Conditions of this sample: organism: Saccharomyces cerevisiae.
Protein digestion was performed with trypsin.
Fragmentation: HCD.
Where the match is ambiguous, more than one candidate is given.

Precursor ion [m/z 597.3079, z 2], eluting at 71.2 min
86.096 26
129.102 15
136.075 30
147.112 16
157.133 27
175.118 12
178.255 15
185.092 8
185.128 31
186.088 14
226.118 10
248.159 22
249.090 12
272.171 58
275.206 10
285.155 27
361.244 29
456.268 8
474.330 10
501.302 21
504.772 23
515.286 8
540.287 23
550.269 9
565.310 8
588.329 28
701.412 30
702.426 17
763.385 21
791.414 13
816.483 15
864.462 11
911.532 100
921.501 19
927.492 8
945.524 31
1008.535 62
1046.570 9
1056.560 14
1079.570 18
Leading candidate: M[Oxidation]TENDLILTK
How sure: 0.99
Mods: oxidation on M1
Elemental formula: C50H88N12O19S
Calculated mass: 1192.6009 Da
Precursor mass error: +0.3 ppm
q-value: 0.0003
Residues the ladder does not order: N4-L6
Assigned peaks: 86.10 is immonium L/I, 129.10 is y1-H2O, 147.11 is y1, 185.09 is b2-CH4SO, 248.16 is y2, 249.09 is b2, 361.24 is y3, 474.33 is y4, 565.31 is parent-CH4SO++, 816.48 is y7, 945.52 is y8, 1046.57 is y9